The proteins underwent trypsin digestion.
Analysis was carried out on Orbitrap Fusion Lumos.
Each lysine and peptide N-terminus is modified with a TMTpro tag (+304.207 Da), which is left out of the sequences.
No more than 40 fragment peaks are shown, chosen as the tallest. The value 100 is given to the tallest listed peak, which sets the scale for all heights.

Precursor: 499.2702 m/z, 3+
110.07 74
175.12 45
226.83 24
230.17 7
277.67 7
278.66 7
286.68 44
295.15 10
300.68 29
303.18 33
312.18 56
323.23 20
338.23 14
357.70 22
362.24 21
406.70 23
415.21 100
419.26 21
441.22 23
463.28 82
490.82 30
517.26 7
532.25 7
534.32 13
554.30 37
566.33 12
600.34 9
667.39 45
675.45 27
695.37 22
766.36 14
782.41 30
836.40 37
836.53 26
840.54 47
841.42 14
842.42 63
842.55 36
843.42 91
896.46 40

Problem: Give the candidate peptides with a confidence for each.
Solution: GTHNDLLEHR
ID confidence: very high

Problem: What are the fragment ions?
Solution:
mz,ion
110.07,imm(H)
175.12,y1
295.15,y2-NH3
300.68,b3++
312.18,y2
357.70,b4++
362.24,b1
406.70,b5-NH3++
415.21,b5++
441.22,y3
463.28,b2
517.26,y8++
554.30,y4
600.34,b3
667.39,y5
782.41,y6
896.46,y7

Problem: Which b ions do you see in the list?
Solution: b1, b2, b3, b4 and b5.

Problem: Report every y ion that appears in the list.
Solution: y1, y2, y3, y4, y5, y6, y7 and y8.

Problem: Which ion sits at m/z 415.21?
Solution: m/z 415.21 corresponds to b5++, i.e. the first 5 residues (GTHND), charge 2+.